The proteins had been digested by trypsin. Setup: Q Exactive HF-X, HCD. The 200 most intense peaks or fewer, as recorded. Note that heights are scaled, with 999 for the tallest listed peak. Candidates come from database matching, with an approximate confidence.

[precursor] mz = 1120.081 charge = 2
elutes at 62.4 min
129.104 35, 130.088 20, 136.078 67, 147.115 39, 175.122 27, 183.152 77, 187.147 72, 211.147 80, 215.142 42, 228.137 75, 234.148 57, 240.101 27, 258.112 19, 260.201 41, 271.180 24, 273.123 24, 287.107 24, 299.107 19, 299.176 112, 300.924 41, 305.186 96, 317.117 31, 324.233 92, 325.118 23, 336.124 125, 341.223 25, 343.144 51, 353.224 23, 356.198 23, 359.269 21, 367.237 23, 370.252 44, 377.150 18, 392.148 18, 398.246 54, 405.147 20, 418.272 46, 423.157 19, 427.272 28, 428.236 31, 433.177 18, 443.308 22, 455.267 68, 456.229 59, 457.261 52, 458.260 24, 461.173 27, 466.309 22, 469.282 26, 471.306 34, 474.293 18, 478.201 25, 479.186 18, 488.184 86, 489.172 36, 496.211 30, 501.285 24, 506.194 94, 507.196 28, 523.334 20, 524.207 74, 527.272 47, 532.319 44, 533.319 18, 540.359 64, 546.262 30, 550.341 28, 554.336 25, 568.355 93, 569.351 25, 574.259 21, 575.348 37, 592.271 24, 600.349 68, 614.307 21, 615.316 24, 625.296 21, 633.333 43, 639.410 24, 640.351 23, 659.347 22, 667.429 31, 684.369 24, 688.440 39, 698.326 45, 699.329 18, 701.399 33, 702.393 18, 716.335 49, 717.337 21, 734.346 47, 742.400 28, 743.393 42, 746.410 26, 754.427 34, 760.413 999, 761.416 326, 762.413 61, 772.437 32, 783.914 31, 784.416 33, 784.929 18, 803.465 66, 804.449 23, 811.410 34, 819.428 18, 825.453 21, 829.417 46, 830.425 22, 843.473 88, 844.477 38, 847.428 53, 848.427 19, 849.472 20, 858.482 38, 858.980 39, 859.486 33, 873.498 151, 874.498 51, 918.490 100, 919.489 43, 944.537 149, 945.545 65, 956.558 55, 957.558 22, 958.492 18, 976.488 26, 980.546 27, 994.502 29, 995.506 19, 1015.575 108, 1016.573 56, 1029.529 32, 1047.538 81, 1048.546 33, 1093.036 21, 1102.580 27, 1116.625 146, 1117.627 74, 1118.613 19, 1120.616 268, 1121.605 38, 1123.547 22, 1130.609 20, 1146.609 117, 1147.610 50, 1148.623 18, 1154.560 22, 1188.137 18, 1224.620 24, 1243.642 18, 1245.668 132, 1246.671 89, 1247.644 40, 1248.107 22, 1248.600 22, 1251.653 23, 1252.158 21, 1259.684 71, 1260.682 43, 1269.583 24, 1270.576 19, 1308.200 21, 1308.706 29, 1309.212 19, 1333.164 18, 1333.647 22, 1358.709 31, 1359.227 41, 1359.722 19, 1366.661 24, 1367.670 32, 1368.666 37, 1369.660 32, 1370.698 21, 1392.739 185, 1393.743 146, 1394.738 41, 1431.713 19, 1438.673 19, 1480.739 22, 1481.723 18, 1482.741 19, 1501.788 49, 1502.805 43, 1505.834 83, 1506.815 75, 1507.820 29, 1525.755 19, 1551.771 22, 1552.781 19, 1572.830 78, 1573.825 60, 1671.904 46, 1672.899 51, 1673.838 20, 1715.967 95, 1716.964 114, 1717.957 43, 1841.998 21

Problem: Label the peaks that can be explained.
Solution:
y1-H2O	129.104
y1-NH3	130.088
Imm-Y	136.078
y1	147.115
int PI-CO	183.152
int PI	211.147
int NI	228.137
y2	234.148
int NIA	299.176
y3	305.186
int PIL	324.233
b3	336.124
int AAIP	353.224
b4-H2O	405.147
y4	418.272
b4	423.157
int PILF	471.306
a5	496.211
b5-H2O	506.194
b5-H2O M+1	507.196
b5	524.207
int PMNIA	527.272
y5	532.319
y5 M+1	533.319
int PILFE	600.349
int PMNIAS	614.307
int PILFET	701.399
b7-H2O	716.335
b7-H2O M+1	717.337
b7	734.346
y7-H2O	742.400
y7-NH3	743.393
y7	760.413
y7 M+1	761.416
y7 M+2	762.413
b8-H2O	829.417
b8-H2O M+1	830.425
b8	847.428
b8 M+1	848.427
y16++	858.482
y16++ M+1	858.980
y16++ M+2	859.486
y8	873.498
y8 M+1	874.498
y9	944.537
y9 M+1	945.545
b9-H2O	976.488
b9	994.502
b9 M+1	995.506
y10	1015.575
y10 M+1	1016.573
y11	1116.625
y11 M+1	1117.627
b10	1123.547
y12	1245.668
y12 M+1	1246.671
b13	1366.661
b13 M+1	1367.670
b13 M+2	1368.666
b13 M+3	1369.660
y13	1392.739
y13 M+1	1393.743
y13 M+2	1394.738
y14	1505.834
y16	1715.967
y16 M+1	1716.964
y16 M+2	1717.957

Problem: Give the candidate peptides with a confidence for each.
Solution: YGDSTPILFETAAIPMNIASK
Reliability: confident, 99%
Next best: none in contention

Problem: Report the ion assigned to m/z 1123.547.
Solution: Peak at m/z 1123.547, assigned b10: the first 10 residues (YGDSTPILFE), charge 1+.

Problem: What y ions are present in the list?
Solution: y1, y2, y3, y4, y5, y7, y8, y9, y10, y11, y12, y13, y14 and y16.

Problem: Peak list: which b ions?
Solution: b3, b4, b5, b7, b8, b9, b10 and b13.

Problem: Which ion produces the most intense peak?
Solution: The peak at m/z 760.413 comes from y7, that is, the last 7 residues (PMNIASK), charge 1+.